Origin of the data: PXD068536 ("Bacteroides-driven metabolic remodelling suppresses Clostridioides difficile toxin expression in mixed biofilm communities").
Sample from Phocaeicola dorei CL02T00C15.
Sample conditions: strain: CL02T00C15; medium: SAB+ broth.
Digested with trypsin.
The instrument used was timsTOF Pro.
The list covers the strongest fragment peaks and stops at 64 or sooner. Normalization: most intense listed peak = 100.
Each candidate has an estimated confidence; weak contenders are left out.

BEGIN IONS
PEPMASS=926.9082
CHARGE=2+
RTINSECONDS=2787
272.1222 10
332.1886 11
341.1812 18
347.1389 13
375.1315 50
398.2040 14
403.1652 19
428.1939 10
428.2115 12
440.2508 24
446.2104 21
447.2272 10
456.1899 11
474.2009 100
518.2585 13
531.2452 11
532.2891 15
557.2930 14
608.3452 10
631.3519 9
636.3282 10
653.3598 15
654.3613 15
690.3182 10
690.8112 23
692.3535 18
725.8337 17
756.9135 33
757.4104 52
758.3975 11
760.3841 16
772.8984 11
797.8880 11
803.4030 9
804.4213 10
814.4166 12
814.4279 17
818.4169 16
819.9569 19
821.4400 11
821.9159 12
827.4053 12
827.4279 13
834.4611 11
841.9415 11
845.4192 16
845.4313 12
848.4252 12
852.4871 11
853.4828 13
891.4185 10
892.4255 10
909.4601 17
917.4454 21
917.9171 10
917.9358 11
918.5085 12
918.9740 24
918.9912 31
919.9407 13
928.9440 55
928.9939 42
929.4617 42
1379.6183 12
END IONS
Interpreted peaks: b3 272.1222; y3 332.1886; GDMA internal 375.1315; b4 403.1652; y8++ 446.2104; y4 447.2272; b5-H2O 456.1899; b5 474.2009; y5 518.2585; y6 631.3519; y12++ 690.3182; y13++ 725.8337; y7 760.3841; y8 891.4185; y8 isotope 892.4255; prec-H2O++ 917.9171; y12 1379.6183
Interpretation: VGDMAPDFEMELADGQK [99%]
Molecular formula: C78H121N19O29S2
Monoisotopic mass: 1851.8019 Da
Bonds covered: 9 of 16
Protein: TlpA family protein disulfide reductase (F2Y51_03190, A0A4Q5HTY2)
Position in protein: 36-52
Protein's organism: Phocaeicola dorei
Measured neutral mass: 1851.802 Da
Order taken from the database: V1-D3, P6-E9, G15-K17